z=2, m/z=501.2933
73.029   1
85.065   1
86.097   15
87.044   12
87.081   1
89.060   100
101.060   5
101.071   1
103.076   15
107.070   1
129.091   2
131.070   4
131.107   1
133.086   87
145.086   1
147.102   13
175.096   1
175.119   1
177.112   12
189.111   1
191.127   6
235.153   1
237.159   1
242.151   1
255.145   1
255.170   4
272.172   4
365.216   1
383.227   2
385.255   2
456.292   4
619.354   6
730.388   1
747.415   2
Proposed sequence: (+27.99)-ILQYALPR
Match probability: 40%
Annotated peaks: 86.097 -> L/I immonium | 619.354 -> y5 | 255.170 -> b2 | 456.292 -> y4 | 272.172 -> y2 | 747.415 -> y6 | 383.227 -> b3 | 385.255 -> y3 | 101.071 -> Q immonium | 175.119 -> y1 | 730.388 -> y6-NH3 | 255.145 -> y2-NH3 | 237.159 -> b2-H2O | 365.216 -> b3-H2O

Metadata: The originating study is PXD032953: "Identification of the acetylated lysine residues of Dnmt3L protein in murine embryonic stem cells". Sampled organism(s): Mus musculus. The study profiles post-translational modifications, especially lysine acetylation, of FLAG-tagged Dnmt3L immunoprecipitated from mouse embryonic stem cells. The aim is to find acetylated lysines that control Dnmt3L protein stability and the cells' developmental potential. A single gel-LC-MS/MS run is deposited. Recorded for this sample: strain: embryonic stem cells; material: FLAG immunoprecipitate, gel band near 50 kDa; extract: anti-FLAG immunoprecipitation, in-gel trypsin/LysC digest. Proteolysis was carried out with trypsin. The instrument in this experiment was Q Exactive.